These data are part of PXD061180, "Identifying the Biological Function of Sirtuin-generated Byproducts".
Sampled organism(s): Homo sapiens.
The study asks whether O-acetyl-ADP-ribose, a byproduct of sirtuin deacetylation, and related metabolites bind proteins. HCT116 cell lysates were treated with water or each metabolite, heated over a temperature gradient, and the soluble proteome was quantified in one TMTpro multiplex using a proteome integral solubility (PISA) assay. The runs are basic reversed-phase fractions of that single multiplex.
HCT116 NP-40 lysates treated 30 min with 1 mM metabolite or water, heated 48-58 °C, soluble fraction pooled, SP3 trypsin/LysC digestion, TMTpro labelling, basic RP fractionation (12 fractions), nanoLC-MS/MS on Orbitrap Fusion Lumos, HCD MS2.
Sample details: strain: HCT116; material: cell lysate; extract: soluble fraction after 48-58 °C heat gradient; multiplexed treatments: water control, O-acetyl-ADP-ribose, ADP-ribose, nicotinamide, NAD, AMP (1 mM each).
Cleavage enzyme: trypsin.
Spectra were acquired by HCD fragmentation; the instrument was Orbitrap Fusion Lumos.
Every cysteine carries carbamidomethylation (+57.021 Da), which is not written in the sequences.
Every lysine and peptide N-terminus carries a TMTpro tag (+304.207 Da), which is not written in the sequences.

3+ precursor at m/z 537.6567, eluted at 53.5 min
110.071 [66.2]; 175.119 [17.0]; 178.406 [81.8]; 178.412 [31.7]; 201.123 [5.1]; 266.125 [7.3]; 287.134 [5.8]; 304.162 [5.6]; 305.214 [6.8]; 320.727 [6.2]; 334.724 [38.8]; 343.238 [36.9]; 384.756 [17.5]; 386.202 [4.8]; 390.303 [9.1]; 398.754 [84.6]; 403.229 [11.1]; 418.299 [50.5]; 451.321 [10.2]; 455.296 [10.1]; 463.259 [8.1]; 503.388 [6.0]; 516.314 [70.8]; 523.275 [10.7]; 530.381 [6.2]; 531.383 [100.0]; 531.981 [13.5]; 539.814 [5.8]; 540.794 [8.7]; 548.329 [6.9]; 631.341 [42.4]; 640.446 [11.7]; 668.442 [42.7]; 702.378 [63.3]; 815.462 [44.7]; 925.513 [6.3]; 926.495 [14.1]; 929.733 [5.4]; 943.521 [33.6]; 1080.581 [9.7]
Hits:
* LLHQLADLVER | 0.99
Molecular formula: C66[13C]7H124N18[15N]2O20
Explained intensity: 79%
Species: Homo sapiens
Neutral mass: 1609.948 Da
Ion assignments: {"110.071": "immonium H", "175.119": "y(1)", "266.125": "internal HQ", "287.134": "y(2)-NH3", "304.162": "y(2)", "305.214": "tag ion", "334.724": "b(3)^2", "386.202": "y(3)-NH3", "390.303": "a(1)", "398.754": "b(4)^2", "403.229": "y(3)", "418.299": "b(1)", "455.296": "b(5)^2", "463.259": "y(8)-H2O^2", "503.388": "a(2)", "516.314": "y(4)", "531.383": "b(2)", "531.981": "prec-NH3^3", "539.814": "b(7)-NH3^2", "540.794": "y(9)^2", "548.329": "b(7)^2", "631.341": "y(5)", "640.446": "a(3)", "668.442": "b(3)", "702.378": "y(6)", "815.462": "y(7)", "925.513": "y(8)-H2O", "926.495": "y(8)-NH3", "943.521": "y(8)", "1080.581": "y(9)"}